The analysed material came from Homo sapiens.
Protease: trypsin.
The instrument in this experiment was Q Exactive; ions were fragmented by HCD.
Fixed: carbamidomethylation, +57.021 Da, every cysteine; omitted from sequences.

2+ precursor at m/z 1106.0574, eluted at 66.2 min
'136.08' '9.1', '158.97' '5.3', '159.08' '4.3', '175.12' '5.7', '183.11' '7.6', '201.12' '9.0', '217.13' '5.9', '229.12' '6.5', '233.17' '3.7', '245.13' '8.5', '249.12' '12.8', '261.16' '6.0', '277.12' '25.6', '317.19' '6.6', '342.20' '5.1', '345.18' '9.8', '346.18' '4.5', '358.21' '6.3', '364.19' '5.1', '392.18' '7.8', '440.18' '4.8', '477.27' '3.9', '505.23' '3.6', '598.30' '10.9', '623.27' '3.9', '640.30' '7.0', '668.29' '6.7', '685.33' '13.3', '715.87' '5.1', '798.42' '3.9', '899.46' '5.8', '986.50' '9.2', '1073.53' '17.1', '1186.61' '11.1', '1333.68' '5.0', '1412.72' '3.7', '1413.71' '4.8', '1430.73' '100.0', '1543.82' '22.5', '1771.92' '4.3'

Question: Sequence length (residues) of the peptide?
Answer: Residue count: 18.

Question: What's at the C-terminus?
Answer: It is arginine (R).

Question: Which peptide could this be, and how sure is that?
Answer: FEYDLLPFLSSTISPYYR (confidence 0.99)

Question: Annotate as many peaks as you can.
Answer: 136.08: immonium Y; 175.12: y1; 183.11: internal LS-18; 201.12: internal LS; 217.13: internal PF-28; 229.12: internal DL; 233.17: internal FL-28; 245.13: internal PF; 249.12: a2; 261.16: internal FL; 277.12: b2; 342.20: internal DLL; 358.21: internal LPF; 392.18: internal YDL; 440.18: b3; 598.30: y4; 640.30: a5; 668.29: b5; 685.33: y5; 715.87: y12^2; 798.42: y6; 899.46: y7; 986.50: y8; 1073.53: y9; 1186.61: y10; 1333.68: y11; 1412.72: y12-18; 1430.73: y12; 1543.82: y13; 1771.92: y15

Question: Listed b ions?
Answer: b2, b3 and b5.

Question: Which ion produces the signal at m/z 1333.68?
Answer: Ion y11 is the peak at m/z 1333.68: the last 11 residues (FLSSTISPYYR), charge 1+.

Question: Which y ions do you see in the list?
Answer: y1, y4, y5, y6, y7, y8, y9, y10, y11, y12, y13 and y15.

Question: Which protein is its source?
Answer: Alpha-crystallin A chain (CRYAA, P02489), residues 32 to 49.